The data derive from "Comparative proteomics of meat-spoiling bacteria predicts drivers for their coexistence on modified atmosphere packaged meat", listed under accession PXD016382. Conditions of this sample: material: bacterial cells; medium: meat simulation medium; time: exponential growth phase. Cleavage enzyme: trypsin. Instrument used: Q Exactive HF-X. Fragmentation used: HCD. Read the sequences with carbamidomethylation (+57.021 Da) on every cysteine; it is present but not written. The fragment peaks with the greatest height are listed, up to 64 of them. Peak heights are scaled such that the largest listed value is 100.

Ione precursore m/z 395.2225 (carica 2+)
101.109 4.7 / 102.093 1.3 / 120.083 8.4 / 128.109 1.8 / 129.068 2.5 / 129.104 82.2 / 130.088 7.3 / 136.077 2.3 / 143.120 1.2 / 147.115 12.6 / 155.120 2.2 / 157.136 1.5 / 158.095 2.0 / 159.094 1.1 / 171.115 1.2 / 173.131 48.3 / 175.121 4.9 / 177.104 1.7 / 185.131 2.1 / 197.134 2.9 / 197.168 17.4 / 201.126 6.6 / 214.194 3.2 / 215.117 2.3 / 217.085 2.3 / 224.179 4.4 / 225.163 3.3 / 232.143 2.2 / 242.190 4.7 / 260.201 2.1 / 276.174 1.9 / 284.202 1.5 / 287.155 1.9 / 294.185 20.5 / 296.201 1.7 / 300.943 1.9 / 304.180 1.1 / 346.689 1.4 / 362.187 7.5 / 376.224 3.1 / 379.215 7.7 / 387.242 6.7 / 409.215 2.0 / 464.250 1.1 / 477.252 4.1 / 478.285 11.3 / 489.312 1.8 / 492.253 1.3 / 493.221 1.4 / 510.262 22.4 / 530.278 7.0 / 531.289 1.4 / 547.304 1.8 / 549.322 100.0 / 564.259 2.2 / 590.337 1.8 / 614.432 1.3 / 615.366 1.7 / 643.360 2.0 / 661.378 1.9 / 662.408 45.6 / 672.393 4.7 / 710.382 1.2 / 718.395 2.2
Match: AGAISGWK [probable, 90%]
Mass error: +15.6 ppm; Explained intensity: 24%; Bond coverage: 5 of 7; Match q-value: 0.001; Protein's organism: Brochothrix thermosphacta; Measured neutral mass: 788.430 Da; Residues the ladder does not order: S5-W7
Peaks accounted for:
y1: 147.115
y4: 477.252
y5: 590.337
y6: 661.378
y7: 718.395
b2: 129.068
y1-H2O: 129.104
y1-NH3: 130.088
y5-NH3++: 287.155
y6-H2O: 643.360
K immonium: 101.109
W immonium: 159.094
Apparently also in the isolation window: KIAVFGR, charge 2, m/z 395.76; its peaks: y1 175.121, y2 232.143, b2 242.190, y3 379.215, y4 478.285, y5 549.322, y6 662.408